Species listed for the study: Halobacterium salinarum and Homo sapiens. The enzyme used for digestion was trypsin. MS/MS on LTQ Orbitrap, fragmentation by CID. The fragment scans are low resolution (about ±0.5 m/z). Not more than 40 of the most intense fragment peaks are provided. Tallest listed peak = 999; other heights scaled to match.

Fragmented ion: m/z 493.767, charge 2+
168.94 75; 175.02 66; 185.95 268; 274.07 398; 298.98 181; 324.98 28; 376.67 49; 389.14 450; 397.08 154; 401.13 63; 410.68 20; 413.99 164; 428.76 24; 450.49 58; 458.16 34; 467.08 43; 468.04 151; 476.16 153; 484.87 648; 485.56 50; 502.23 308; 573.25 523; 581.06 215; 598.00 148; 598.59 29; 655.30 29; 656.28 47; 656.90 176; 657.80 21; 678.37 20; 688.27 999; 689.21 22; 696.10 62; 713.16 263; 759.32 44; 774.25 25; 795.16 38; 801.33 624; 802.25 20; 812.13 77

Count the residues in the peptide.
Length: 9 residues.

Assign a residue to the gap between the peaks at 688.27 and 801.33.
Spacing 113.06 -> leucine or isoleucine (L/I), residue mass 113.08.

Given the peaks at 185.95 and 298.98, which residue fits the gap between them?
The step is 113.03; leucine or isoleucine (L/I) has residue mass 113.08 and matches it.

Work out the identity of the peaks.
168.94 [b2-NH3], 175.02 [y1], 185.95 [b2], 274.07 [y2], 298.98 [b3], 389.14 [y3], 397.08 [b4-NH3], 401.13 [y7^2+], 413.99 [b4], 458.16 [y8^2+], 467.08 [b5-H2O], 468.04 [b5-NH3], 484.87 [prec-H2O^2+], 502.23 [y4], 573.25 [y5], 688.27 [y6], 689.21 [y6 isotope], 713.16 [b7], 801.33 [y7], 802.25 [y7 isotope]

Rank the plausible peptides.
ANLDALDVR [99%]

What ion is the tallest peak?
m/z 688.27 is assigned as y6, that is, the last 6 residues (DALDVR), charge 1+.

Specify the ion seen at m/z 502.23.
The peak at m/z 502.23 is assigned to y4, which represents the last 4 residues (LDVR), charge 1+.

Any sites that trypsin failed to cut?
Zero.

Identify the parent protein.
CBS domain protein (VNG_1663C, Q9HPF4, Halobacterium salinarum), residues 117 to 125.